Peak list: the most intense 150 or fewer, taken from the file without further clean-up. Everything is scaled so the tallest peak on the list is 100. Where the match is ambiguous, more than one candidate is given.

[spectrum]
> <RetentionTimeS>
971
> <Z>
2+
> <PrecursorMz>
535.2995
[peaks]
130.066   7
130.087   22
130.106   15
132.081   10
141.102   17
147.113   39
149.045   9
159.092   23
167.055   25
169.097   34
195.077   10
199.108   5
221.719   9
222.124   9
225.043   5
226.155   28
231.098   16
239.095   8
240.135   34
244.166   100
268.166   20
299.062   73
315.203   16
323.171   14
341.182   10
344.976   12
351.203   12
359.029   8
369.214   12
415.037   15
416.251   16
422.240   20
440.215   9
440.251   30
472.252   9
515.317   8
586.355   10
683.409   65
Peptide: EEKPAVTAPK
Match confidence: 99%
Next best: n/a
PTMs: none
Molecular formula: C47H80N12O16
Theoretical neutral mass: 1068.5815 Da
Precursor mass error: +2.7 ppm
Matched intensity: 49%
From protein: Alpha-crystallin B chain (CRYAB, F6SYI2)
Order not fixed by the main ion series: E1-K3
Marked peaks:
244.166 → y2
683.409 → y7
147.113 → y1
440.251 → internal PAVTA
226.155 → y2-H2O
130.087 → y1-NH3
268.166 → internal PAV
231.098 → a2
416.251 → y4
315.203 → y3
369.214 → internal PAVT
586.355 → y6
515.317 → y5

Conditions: The sample was obtained from Equus caballus. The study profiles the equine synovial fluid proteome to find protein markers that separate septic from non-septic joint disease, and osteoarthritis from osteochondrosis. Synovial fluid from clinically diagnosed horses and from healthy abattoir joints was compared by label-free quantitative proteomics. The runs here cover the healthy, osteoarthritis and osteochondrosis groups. Sample conditions: material: synovial fluid; health: healthy; collection: post mortem, abattoir; extract: ProteoMiner low-abundance protein enrichment, on-bead tryptic digest. Digestion protease: trypsin. Source instrument: Q Exactive.